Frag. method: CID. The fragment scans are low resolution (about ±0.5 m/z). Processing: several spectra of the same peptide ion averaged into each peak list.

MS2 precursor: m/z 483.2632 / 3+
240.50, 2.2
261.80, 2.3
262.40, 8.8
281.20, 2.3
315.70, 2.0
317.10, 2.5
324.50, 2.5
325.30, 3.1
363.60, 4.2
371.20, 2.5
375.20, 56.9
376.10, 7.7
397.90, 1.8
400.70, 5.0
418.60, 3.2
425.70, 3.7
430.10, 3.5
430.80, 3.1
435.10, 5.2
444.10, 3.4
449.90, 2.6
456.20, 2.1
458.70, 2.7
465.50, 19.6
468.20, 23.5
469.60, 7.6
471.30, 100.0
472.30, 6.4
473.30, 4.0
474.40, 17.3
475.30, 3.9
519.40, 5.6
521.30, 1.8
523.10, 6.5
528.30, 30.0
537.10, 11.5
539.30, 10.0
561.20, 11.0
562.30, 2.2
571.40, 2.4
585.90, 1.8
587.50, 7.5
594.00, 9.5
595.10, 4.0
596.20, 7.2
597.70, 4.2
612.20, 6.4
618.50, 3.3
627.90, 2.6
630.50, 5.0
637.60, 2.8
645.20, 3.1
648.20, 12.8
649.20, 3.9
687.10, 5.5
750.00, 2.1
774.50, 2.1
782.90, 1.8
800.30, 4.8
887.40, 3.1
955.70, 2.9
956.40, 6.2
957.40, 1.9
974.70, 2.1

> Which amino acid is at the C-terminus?
Arginine (R).

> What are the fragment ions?
375.20 = y3, 474.40 = y4, 561.20 = y5, 648.20 = y6, 539.30 = y10^2, 371.20 = b4, 800.30 = b8, 887.40 = b9, 537.10 = b11^2, 594.00 = b12^2, 456.20 = y4-18, 468.20 = b5-17, 528.30 = b11-18^2, 376.10 = y3 13C, 475.30 = y4 13C, 562.30 = y5 13C, 649.20 = y6 13C

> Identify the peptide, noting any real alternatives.
GTVLNSDISSVISR
ID confidence: near certain, 99%

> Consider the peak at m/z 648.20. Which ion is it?
That's y6 at m/z 648.20, in other words the last 6 residues (SSVISR), charge 1+.

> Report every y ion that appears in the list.
y3, y4, y5, y6 and y10.

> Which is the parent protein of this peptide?
D-ribose pyranase (rbsD, P04982), residues 4 to 17.

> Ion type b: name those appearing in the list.
b4, b8, b9, b11 and b12.